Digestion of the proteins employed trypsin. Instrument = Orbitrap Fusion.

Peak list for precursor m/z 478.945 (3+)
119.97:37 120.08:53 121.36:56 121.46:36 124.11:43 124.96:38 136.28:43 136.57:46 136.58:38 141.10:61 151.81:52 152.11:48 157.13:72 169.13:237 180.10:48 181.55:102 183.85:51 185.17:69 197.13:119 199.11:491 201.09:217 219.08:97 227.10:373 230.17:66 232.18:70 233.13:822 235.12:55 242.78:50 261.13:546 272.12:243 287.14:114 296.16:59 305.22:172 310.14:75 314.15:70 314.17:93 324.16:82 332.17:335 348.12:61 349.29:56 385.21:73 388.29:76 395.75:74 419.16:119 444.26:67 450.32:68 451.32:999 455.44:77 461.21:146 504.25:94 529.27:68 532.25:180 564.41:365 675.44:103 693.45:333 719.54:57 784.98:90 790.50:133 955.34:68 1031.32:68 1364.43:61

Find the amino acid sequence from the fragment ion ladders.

The precursor ion at m/z 478.945 carries charge 3+, so its neutral mass is 1433.813 Da.

y ions, from the C-terminus, starting at water plus a proton (19.018):
y1 451.32: +432.30 = K(+304.21)
y2 564.41: +113.09 = L/I
y3 693.45: +129.04 = E
y4 790.50: +97.05 = P
From the last y ion up to MH+: 644.32 = a stretch that the mass alone does not identify

b series, N-terminal residue first, counted from a proton (1.007):
b2 261.13: +260.12 = a gap (could be L/I + M(+15.99), or P + Y, in either order)
b3 332.17: +71.04 = A
b4 461.21: +129.04 = E
b5 532.25: +71.04 = A

Joining the ladders at b 532.25 and y 790.50: 113.08 = L/I

These steps get as far as [gap 260.12]AEALPELK[+304.2071], leaving the gaps open. Read L as L or I.

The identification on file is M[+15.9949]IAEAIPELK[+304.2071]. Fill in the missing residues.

260.12: M[+15.9949]I, 260.119 by calculation
Whole peptide: calculated 1433.812 Da, measured 1433.813.

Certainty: very high, 99%
Explained peaks: 451.32 [y1], 233.13 [a2], 261.13 [b2], 199.11 [internal PE-CO], 227.10 [internal PE], 564.41 [y2], 332.17 [b3], 693.45 [y3], 272.12 [internal AEA], 201.09 [internal AE], 532.25 [b5], 305.22 [tag ion], 461.21 [b4], 790.50 [y4], 197.13 [b2-CH4SO], 675.44 [y3-H2O], 504.25 [a5], 314.17 [internal IAE], 395.75 [y4^2], 385.21 [internal IAEA], 314.15 [b3-H2O], 296.16 [internal IAE-H2O]